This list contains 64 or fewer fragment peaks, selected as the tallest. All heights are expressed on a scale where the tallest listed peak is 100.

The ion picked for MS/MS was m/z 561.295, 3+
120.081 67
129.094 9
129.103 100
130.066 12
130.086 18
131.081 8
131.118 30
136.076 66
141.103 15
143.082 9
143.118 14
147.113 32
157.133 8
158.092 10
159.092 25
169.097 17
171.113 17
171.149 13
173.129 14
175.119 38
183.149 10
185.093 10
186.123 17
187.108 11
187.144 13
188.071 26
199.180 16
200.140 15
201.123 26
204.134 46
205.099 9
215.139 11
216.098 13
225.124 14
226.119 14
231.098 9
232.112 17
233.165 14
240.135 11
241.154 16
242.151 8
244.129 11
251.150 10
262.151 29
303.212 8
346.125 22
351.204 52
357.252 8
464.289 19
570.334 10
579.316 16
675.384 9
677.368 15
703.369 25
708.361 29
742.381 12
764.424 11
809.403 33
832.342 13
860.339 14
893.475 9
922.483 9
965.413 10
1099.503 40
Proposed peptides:
1) LQDKSSTLTEDIFGK, very high
Elemental formula: C73H120N18O27
Backbone bonds with an ion: 9 of 14
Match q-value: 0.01
Residues whose order the peaks leave open: L1-Q2, D3-T7
Fragment matches: [(129.103, "y1-18"), (120.081, "imm F"), (351.204, "y3"), (204.134, "y2"), (809.403, "y7"), (147.113, "y1"), (708.361, "y6"), (346.125, "int. TED"), (464.289, "y4"), (130.086, "y1-17"), (186.123, "y2-18"), (579.316, "y5"), (225.124, "b2-17"), (742.381, "b7-18"), (187.108, "y2-17"), (922.483, "y8"), (242.151, "b2")]

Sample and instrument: Proteins were proteolysed with trypsin. The spectra come from Q Exactive, and fragmentation was by HCD.